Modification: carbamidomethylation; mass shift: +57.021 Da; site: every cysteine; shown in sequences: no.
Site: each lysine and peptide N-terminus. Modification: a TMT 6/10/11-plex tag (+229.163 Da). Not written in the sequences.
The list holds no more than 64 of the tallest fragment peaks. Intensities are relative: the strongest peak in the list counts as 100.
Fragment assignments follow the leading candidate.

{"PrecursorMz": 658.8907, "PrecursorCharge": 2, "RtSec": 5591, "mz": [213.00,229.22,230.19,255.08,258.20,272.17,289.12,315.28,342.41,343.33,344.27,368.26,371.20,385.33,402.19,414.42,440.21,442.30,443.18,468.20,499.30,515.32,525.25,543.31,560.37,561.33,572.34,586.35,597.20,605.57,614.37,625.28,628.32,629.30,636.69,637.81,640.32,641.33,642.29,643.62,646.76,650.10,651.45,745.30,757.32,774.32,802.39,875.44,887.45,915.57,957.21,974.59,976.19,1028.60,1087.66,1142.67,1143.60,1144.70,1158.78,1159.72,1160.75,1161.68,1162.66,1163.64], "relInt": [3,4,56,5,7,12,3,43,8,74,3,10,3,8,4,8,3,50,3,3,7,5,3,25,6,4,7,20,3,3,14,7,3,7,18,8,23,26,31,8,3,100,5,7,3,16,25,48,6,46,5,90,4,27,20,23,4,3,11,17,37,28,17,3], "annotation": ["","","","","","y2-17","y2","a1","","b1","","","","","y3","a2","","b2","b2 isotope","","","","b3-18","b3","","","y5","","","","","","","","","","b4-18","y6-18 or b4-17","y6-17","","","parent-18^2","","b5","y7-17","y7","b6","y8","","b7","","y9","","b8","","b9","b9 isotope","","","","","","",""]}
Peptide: IVTDSGLLNR [99%]
PTMs: only the fixed ones | Elemental formula: C54[13C]4H102N15[15N]O18 | Explained intensity: 65% | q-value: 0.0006 | From protein: EIF5-mimic protein (PAPYR_8504, A0ABQ8UFZ7) | Location: 213-222 | Organism: Paratrimastix pyriformis | Neutral mass: 1315.767 Da | Residues whose order the peaks leave open: D4-S5

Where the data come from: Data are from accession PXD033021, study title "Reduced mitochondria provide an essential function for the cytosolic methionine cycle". The sample was sourced from Paratrimastix pyriformis. Experimental condition: material: cells; tmt channels: differential centrifugation subcellular fractions (LOPIT). The protease used was trypsin. Instrument and fragmentation method: Orbitrap Fusion, CID. Low-resolution MS/MS; allow 0.5 m/z on fragment masses.